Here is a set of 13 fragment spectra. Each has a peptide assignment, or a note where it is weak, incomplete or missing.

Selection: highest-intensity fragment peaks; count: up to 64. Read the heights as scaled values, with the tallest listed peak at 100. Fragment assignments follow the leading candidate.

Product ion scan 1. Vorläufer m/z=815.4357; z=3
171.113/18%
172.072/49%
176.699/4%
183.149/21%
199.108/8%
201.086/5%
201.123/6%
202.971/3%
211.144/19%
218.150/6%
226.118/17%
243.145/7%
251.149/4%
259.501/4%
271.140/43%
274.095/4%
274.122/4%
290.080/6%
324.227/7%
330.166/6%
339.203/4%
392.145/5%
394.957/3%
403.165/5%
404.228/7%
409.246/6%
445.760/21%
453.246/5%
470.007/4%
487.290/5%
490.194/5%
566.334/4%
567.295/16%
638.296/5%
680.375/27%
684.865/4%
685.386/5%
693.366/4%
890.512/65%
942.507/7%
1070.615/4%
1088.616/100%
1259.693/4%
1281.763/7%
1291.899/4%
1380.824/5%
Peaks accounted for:
171.113 → GL internal
172.072 → b2
183.149 → LP-CO internal
199.108 → PT internal
201.086 → AE internal
201.123 → y2-NH3
211.144 → LP internal
218.150 → y2
243.145 → a3
271.140 → b3
274.122 → C[Carbamidomethyl]I internal
290.080 → EC[Carbamidomethyl] internal
324.227 → PII internal
330.166 → SLE internal
403.165 → LEC[Carbamidomethyl] internal
404.228 → y3
409.246 → LPTP internal
445.760 → y7++
453.246 → b5-H2O
487.290 → PIIY internal
490.194 → SLEC[Carbamidomethyl] internal
566.334 → b6-H2O
567.295 → y4
680.375 → y5
685.386 → y12-H2O++
890.512 → y7
1088.616 → y9
Possible sequences:
* GNVLSLEC[Carbamidomethyl]IAEGLPTPIIYWAK | highly likely, 90%
Elemental formula: C113H178N26O32S
Explained intensity: 83%
Backbone bonds with an ion: 8 of 21
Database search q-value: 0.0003
Protein: Neuronal cell adhesion molecule (NRCAM, Q92823)
Precursor neutral mass: 2443.285 Da
Residues the ladder does not order: G1-N2, L4-L13, P14-T15, P16-I17, A21-K22

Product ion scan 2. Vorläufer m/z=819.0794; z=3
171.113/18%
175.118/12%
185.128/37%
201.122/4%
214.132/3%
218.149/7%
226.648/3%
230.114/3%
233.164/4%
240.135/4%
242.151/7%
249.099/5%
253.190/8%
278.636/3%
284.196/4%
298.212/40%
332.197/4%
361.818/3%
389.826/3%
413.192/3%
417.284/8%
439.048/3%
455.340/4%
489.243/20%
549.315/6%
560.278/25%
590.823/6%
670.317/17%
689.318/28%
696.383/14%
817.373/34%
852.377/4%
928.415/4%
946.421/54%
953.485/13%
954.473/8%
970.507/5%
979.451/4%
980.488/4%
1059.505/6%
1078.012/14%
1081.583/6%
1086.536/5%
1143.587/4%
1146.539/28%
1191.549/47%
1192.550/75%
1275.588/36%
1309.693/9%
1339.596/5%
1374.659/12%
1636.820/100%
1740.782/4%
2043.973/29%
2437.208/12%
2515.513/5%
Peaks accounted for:
171.113 → b2
175.118 → y1
201.122 → SL internal
242.151 → IQ internal
284.196 → b3
413.192 → QHF internal
489.243 → y4
549.315 → b5
560.278 → y5
590.823 → b10++
689.318 → y6
696.383 → b6
817.373 → y7
928.415 → y8-H2O
946.421 → y8
953.485 → b8
1059.505 → y9
1078.012 → y18-NH3++
1081.583 → b9
1086.536 → y18++
1146.539 → y10
1275.588 → y11
1309.693 → b11
1374.659 → y12
2043.973 → y17
Possible sequences:
* AVIQHFQEKVESLEQEAANER | almost certain, 99%
Elemental formula: C105H167N31O37
Explained intensity: 48%
Backbone bonds with an ion: 16 of 20
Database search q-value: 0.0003
Protein: Amyloid-beta precursor protein (APP, P05067)
Precursor neutral mass: 2454.216 Da
Residues the ladder does not order: A1-V2, Q7-E8, A18-E20

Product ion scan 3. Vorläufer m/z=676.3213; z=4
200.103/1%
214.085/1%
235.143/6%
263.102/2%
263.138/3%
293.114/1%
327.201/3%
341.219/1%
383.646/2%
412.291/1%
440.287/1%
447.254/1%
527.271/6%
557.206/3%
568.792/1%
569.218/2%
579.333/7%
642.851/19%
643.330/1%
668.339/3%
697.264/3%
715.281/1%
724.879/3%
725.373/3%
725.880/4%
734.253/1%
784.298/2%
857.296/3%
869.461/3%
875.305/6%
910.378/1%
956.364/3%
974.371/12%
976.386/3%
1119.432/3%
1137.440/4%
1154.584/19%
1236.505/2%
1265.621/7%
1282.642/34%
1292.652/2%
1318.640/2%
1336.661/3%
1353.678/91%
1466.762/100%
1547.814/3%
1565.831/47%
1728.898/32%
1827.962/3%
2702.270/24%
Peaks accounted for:
200.103 → AQ internal
235.143 → VY-CO internal
263.102 → b2
263.138 → VY internal
447.254 → y8++
527.271 → y9++
557.206 → b4
568.792 → y10-H2O++
579.333 → y5
668.339 → y12-H2O++
697.264 → b6-H2O
715.281 → b6
724.879 → y13-H2O++
725.373 → y13-NH3++
725.880 → y13-NH3++ isotope
857.296 → b7-H2O
875.305 → b7
910.378 → b8-CH4SO
956.364 → b8-H2O
974.371 → b8
1119.432 → b9-H2O
1137.440 → b9
1154.584 → y10
1236.505 → b10
1265.621 → y11-NH3
1282.642 → y11
1336.661 → y12-NH3
1353.678 → y12
1466.762 → y13
1547.814 → y14-H2O
1565.831 → y14
1728.898 → y15
1827.962 → y16
2702.270 → prec
Possible sequences:
* FDFM[Oxidation]GTC[Carbamidomethyl]VYVLAQTC[Carbamidomethyl]GTRPGLHR | almost certain, 99%
Elemental formula: C117H180N34O34S3
Explained intensity: 91%
Backbone bonds with an ion: 13 of 22
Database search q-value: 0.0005
Protein: IgGFc-binding protein (FCGBP, Q9Y6R7)
Precursor neutral mass: 2701.256 Da
Residues the ladder does not order: F1-D2, F3-M4, G5-T6, G16-R18, P19-R23

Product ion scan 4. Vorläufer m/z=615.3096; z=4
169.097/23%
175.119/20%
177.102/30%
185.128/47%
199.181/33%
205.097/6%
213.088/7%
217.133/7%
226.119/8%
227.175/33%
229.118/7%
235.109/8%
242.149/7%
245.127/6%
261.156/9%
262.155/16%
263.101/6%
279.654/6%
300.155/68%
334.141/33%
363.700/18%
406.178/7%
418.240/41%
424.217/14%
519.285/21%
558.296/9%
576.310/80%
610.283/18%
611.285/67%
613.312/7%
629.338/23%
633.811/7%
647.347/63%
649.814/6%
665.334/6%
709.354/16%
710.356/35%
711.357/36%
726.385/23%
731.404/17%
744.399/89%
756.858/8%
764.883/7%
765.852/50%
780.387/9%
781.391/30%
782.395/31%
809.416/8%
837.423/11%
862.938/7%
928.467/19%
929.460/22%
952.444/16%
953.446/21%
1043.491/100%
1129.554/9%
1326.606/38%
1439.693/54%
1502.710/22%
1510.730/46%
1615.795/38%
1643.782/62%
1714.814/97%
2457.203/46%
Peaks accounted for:
175.119 → y1
177.102 → a2
205.097 → b2
226.119 → PAG internal
245.127 → y2-NH3
279.654 → y6-H2O++
363.700 → y8-H2O++
418.240 → y4
519.285 → y5
558.296 → y6-H2O
576.310 → y6
629.338 → y7-H2O
647.347 → y7
726.385 → y8-H2O
744.399 → y8
765.852 → b13++
928.467 → y18-NH3++
1615.795 → a14
1643.782 → b14
1714.814 → b15
Possible sequences:
* GFPFHSSEIQRDELAPAGTGVSR | highly likely, 90%
Elemental formula: C107H164N32O35
Explained intensity: 41%
Backbone bonds with an ion: 9 of 22
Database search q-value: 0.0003
Protein: Amyloid beta precursor like protein 1 (APLP1, P51693)
Precursor neutral mass: 2457.209 Da
Residues the ladder does not order: G1-F2, P3-E13, G20-S22

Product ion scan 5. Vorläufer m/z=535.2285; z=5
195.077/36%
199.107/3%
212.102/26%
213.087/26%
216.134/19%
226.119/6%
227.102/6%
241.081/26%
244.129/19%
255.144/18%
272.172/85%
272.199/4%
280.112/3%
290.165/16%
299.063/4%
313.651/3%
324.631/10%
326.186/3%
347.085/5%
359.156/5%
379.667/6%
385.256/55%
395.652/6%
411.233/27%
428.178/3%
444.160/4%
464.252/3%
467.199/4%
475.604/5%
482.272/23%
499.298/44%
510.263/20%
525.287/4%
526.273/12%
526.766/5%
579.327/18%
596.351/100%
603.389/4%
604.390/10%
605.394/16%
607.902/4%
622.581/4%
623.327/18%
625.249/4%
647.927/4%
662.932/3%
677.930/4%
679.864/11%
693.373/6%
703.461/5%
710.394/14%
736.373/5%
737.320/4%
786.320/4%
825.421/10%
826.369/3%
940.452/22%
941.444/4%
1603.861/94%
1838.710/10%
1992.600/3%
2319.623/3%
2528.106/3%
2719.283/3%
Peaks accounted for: -
Possible sequences: unassigned
Precursor neutral mass: 2671.106 Da

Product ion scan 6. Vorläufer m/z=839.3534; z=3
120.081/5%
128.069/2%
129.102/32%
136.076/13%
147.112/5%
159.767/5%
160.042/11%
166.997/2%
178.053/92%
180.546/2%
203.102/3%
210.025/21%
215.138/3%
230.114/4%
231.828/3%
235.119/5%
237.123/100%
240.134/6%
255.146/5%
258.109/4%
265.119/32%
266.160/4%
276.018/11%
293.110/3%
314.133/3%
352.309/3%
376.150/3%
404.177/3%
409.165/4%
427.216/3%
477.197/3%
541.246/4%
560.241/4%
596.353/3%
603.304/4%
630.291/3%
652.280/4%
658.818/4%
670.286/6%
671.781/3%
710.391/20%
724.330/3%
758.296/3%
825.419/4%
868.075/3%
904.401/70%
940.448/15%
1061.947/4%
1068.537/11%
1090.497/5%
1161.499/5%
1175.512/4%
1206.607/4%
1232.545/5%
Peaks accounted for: -
Possible sequences: no confident match
Precursor neutral mass: 2515.038 Da

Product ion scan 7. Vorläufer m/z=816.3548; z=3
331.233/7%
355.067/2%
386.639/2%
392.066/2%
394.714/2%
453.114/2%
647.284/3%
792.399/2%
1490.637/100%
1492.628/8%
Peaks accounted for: -
Possible sequences: none found
Precursor neutral mass: 2446.043 Da

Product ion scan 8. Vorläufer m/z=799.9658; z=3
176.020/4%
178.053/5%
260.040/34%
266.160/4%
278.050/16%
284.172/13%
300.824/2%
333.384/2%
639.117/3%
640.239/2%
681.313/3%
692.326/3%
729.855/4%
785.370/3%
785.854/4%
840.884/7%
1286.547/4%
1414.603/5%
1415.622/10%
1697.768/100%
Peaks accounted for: -
Possible sequences: no peptide assigned
Precursor neutral mass: 2396.876 Da

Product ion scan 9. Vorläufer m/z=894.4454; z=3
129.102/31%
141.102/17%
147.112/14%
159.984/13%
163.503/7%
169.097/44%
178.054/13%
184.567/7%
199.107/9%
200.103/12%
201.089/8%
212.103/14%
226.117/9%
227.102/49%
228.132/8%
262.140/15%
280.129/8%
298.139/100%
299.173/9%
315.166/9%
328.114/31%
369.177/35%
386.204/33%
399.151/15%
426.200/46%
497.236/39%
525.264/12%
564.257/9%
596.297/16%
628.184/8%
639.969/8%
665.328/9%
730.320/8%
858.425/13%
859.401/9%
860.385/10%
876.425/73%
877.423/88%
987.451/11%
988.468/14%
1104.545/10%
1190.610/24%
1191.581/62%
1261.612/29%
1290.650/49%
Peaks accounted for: -
Possible sequences: none found
Precursor neutral mass: 2680.314 Da

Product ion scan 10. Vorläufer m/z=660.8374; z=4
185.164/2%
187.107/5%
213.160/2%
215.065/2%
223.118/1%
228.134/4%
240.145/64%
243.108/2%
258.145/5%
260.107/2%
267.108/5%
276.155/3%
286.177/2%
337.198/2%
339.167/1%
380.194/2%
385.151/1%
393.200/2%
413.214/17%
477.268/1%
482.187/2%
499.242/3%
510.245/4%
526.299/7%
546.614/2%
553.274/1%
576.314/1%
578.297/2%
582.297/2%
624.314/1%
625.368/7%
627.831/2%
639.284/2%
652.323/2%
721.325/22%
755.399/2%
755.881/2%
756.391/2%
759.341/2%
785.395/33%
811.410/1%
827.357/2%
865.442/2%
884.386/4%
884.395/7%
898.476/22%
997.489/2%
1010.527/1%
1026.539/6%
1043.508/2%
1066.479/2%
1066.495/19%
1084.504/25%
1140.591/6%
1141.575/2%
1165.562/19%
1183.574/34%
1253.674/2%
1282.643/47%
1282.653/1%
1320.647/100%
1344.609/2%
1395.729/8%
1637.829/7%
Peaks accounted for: -
Possible sequences: none found
Precursor neutral mass: 2639.320 Da

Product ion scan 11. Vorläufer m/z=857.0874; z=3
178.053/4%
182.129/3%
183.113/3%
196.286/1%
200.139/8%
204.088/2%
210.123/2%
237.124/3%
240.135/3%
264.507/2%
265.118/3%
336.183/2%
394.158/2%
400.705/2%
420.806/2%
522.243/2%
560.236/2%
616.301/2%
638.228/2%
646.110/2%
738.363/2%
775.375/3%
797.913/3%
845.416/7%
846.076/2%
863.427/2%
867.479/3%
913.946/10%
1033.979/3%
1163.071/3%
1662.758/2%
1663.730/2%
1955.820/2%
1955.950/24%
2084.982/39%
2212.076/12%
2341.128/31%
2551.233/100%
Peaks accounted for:
200.139 → a2
210.123 → b2-H2O
336.183 → y5++
400.705 → y6++
522.243 → y8++
738.363 → y18+++
863.427 → y14++
913.946 → y15++
1033.979 → y17-H2O++
1955.950 → y16
2084.982 → y17
Possible sequences:
* QVEKEETNEIQVVNEEPQRDR | highly likely, 90%
Elemental formula: C105H173N33O42
Explained intensity: 32%
Backbone bonds with an ion: 8 of 20
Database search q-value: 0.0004
Protein: Golgi membrane protein 1 (GOLM1, Q8NBJ4)
Precursor neutral mass: 2568.240 Da
Residues the ladder does not order: Q1-E3, N8-V13, N14-E15, P17-R21

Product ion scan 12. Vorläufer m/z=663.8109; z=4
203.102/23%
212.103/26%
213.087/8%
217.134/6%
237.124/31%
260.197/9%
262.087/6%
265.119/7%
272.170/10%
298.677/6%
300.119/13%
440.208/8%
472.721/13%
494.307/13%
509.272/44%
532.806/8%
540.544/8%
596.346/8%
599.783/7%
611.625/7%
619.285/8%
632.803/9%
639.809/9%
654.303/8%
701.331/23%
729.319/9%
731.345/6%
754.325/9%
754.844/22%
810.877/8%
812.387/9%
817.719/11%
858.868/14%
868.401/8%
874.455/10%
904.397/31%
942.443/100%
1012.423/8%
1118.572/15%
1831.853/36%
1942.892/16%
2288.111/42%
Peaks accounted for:
203.102 → b2
260.197 → y2
494.307 → y4
639.809 → y10++
810.877 → y13++
874.455 → y7
1118.572 → y9
1831.853 → y15
1942.892 → y16-NH3
Possible sequences:
* TTC[Carbamidomethyl]TKTQPNLDNC[Carbamidomethyl]PFHDQPHLK | highly likely, 90%
Elemental formula: C112H174N34O37S2
Explained intensity: 21%
Backbone bonds with an ion: 8 of 21
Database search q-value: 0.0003
Protein: Cystatin-C (CST3, P01034)
Precursor neutral mass: 2651.214 Da
Residues the ladder does not order: C3-Q7, P8-N9, L10-N12, P14-F15, H16-Q18, P19-H20, L21-K22

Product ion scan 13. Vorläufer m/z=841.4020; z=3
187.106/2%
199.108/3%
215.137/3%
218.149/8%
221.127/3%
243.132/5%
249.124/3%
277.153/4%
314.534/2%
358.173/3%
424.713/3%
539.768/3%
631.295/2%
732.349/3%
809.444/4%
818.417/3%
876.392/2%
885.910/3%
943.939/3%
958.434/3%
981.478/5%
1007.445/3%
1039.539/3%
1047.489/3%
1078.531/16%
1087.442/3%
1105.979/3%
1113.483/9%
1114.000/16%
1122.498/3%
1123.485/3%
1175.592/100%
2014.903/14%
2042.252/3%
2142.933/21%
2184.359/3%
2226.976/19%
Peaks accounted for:
218.149 → y2
277.153 → YL internal
358.173 → b3
539.768 → y10++
818.417 → y8
943.939 → b16-H2O++
981.478 → y9
1078.531 → y10
1087.442 → b9
1175.592 → y11
Possible sequences:
* NDKQM[Oxidation]SYGFLFPPYLSSSPEAK | highly likely, 90%
Elemental formula: C115H168N26O36S
Explained intensity: 51%
Backbone bonds with an ion: 7 of 21
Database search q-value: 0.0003
Protein: Autotaxin (ENPP2, Q13822)
Precursor neutral mass: 2521.184 Da
Residues the ladder does not order: N1-K3, Q4-F9, L10-F11, L15-E20, A21-K22

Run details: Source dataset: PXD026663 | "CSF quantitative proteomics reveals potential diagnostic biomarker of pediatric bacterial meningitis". This one is from Homo sapiens. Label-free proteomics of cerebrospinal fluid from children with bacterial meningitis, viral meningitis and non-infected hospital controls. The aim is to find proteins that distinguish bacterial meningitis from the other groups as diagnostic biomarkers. CSF 50 ul, RapigestSF denaturation, DTT reduction, IAM alkylation, overnight trypsin digestion, desalting; nanoLC (EASY-nLC 1000) Q Exactive Plus, 120 min gradient, DDA HCD. Protease: trypsin. Fragments with a clear isotope pattern were recalculated as singly charged ions.